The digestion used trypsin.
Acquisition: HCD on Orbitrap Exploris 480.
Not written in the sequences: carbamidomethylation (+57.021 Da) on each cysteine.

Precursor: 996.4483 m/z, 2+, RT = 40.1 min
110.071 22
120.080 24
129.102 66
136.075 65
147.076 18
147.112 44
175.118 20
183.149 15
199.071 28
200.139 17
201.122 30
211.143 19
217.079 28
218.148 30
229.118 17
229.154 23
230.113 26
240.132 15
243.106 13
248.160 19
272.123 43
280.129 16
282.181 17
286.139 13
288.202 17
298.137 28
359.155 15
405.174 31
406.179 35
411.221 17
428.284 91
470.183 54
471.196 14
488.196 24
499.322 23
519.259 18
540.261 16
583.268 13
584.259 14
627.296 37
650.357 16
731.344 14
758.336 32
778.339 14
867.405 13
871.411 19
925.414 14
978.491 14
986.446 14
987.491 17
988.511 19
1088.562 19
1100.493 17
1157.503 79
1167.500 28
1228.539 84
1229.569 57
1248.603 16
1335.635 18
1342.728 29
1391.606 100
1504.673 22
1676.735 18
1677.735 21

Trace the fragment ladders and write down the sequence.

The precursor m/z of 996.4483 at charge 2+ translates to a neutral mass of 1990.882 Da.

Reading the y ions from the C-terminus, with water plus a proton (19.018) as the start:
y1 147.112: +128.094 = K
y2 248.160: +101.048 = T
y3 411.221: +163.061 = Y
y4 540.261: +129.040 = E
y5 627.296: +87.035 = S
y6 758.336: +131.040 = M
y7 871.411: +113.075 = L/I
y8 986.446: +115.035 = D
y9 1100.493: +114.047 = N
y10 1157.503: +57.010 = G
y11 1228.539: +71.036 = A
y12 1391.606: +163.067 = Y
y13 1504.673: +113.067 = L/I
y15 1676.735: +172.062 = a gap, perhaps D + G
Remaining mass between the last y ion and MH+: 315.15 = a stretch that the mass alone does not identify

The b ladder begins at 1.007 (a proton) and is read from the N-terminus:
b2 217.079: +216.072 = a gap, perhaps D + T, or E + S
b 488.196: +271.117 = a gap, perhaps D + R

Given the precursor mass, the b ion at 217.079 and the y ion at 1676.735 break bonds that are 99.08 apart: V

Result: {216.072}V{172.062}LYAGNDLMSEYTK, incomplete where a mass is shown. Leu and Ile weigh the same, so both are written L.

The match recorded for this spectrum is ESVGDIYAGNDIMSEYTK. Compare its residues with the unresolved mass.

The gap of 216.072 is ES, calculated 216.075.
The gap of 172.062 is GD, calculated 172.048.
Whole peptide: calculated 1990.883 Da, measured 1990.882.

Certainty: 0.99
Matched peaks: 129.102 [y1-18], 136.075 [imm. Y], 147.112 [y1], 199.071 [b2-18], 201.122 [internal DI-28], 217.079 [b2], 229.118 [internal DI], 243.106 [internal AGN], 248.160 [y2], 272.123 [internal VGD], 286.139 [internal GDI], 298.137 [b3-18], 359.155 [internal SVGD], 411.221 [y3], 470.183 [b5-18], 488.196 [b5], 540.261 [y4], 583.268 [b6-18], 627.296 [y5], 758.336 [y6], 871.411 [y7], 986.446 [y8], 1100.493 [y9], 1157.503 [y10], 1228.539 [y11], 1391.606 [y12], 1504.673 [y13], 1676.735 [y15], 1677.735 [y15 isotope]